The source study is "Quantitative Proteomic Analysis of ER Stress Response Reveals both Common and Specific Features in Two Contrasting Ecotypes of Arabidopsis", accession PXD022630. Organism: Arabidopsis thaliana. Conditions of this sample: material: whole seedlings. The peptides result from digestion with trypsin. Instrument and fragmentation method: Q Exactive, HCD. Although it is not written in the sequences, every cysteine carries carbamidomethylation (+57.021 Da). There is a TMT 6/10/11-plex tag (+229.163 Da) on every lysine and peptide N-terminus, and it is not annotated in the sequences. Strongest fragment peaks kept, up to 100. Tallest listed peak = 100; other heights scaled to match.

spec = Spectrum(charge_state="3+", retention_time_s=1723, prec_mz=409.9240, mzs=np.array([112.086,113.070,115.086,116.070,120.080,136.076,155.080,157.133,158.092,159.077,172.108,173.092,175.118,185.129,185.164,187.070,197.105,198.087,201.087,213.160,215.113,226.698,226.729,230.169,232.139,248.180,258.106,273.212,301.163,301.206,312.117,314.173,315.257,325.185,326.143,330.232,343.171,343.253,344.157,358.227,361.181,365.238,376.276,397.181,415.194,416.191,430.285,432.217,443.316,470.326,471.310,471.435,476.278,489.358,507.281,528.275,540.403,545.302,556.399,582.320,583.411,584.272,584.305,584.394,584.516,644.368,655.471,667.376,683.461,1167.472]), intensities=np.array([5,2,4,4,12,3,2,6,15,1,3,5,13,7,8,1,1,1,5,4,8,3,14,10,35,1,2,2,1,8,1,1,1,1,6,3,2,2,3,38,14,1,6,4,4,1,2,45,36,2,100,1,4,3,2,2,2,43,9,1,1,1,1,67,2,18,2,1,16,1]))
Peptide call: AGIIVLAEGR
Estimated confidence: near certain, 99%
Modifications: only the fixed ones | Theoretical neutral mass: 1226.7550 Da | Precursor error: -3.9 ppm | Explained intensity: 84% | Bonds covered: 9 of 9 | Measured neutral mass: 1226.750 Da
Fragment assignments:
imm. R-NH3	112.09
int. LA-CO	157.13
y_1-NH3	158.09
int. EG-CO	159.08
int. AE-CO	173.09
y_1	175.12
int. LA	185.13
int. IV-CO	185.16
int. EG	187.07
int. AE	201.09
int. IV	213.16
y_2-NH3	215.11
intact tag	230.17
y_2	232.14
int. AEG	258.11
a_1	273.21
b_1	301.21
y_6-NH3²⁺	314.17
a_2	330.23
y_3-H2O	343.17
y_3-NH3	344.16
b_2	358.23
y_3	361.18
y_4-NH3	415.19
y_4-NH3+i	416.19
y_4	432.22
a_3	443.32
b_3	471.31
y_5-NH3	528.28
y_5	545.30
a_4	556.40
b_4	584.39
y_6	644.37
a_5	655.47
b_5	683.46